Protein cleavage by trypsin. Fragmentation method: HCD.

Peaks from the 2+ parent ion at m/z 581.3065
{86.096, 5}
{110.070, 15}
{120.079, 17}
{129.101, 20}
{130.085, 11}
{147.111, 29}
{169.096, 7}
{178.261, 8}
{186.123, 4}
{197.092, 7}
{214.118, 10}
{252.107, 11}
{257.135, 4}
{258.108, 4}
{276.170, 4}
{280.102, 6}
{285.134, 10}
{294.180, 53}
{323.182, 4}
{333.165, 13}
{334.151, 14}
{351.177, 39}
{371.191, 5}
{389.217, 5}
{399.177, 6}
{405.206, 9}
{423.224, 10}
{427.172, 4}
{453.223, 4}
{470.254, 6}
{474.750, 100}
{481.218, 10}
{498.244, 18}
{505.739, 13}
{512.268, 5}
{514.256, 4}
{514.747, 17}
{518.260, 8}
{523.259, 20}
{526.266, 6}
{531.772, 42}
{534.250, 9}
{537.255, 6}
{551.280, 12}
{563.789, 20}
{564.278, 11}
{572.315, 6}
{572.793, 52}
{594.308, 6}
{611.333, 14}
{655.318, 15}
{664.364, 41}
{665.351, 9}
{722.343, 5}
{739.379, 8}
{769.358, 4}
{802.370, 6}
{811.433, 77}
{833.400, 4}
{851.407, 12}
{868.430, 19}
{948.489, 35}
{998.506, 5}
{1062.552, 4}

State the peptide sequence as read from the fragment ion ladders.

The 2+ precursor ion, m/z 581.3065, has neutral mass 1160.598 Da.

The y ladder begins at 19.018 (water plus a proton) and is read from the C-terminus:
y1 147.111: +128.093 = K
y2 294.180: +147.069 = F
y3 423.224: +129.044 = E
y4 551.280: +128.056 = Q
y5 664.364: +113.084 = L/I
y6 811.433: +147.069 = F
y7 948.489: +137.056 = H
What is left from the last y ion to MH+: 213.12 = possibly G + R, or N + V (order not shown)

In the b series, reading runs from the N-terminus and begins at a proton (1.007):
b2 214.118: +213.111 = possibly G + R, or N + V (order not shown)
b3 351.177: +137.059 = H
b4 498.244: +147.067 = F
b5 611.333: +113.089 = L/I
b6 739.379: +128.046 = Q
b7 868.430: +129.051 = E
Step from the last b ion to MH+ less water: 275.17 = possibly F + K (order not shown)

These singly charged ions give only part of the sequence: [213.111 Da]HFLQEFK. Mass does not tell L from I, so L stands for either.

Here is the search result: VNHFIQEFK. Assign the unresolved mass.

Gap 213.111 -> VN (213.111)
Total: 1160.598 Da calculated, 1160.598 Da from the precursor.

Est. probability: 0.99
Ion assignments: immonium L/I at 86.10; immonium H at 110.07; immonium F at 120.08; y1-H2O at 129.10; y1-NH3 at 130.09; y1 at 147.11; a2 at 186.12; b2-NH3 at 197.09; b2 at 214.12; int NH at 252.11; int QE at 258.11; y2-H2O at 276.17; int HF at 285.13; y2 at 294.18; a3 at 323.18; b3-H2O at 333.17; b3-NH3 at 334.15; b3 at 351.18; int IQE at 371.19; int FIQ at 389.22; int NHF at 399.18; y3-H2O at 405.21; y3 at 423.22; y7²⁺ at 474.75; b4-NH3 at 481.22; b4 at 498.24; int FIQE at 518.26; y8-NH3²⁺ at 523.26; y8²⁺ at 531.77; y4-NH3 at 534.25; y4 at 551.28; p-NH3²⁺ at 572.79; b5-NH3 at 594.31; b5 at 611.33; y5 at 664.36; b6 at 739.38; y6 at 811.43; b7-NH3 at 851.41; b7 at 868.43; y7 at 948.49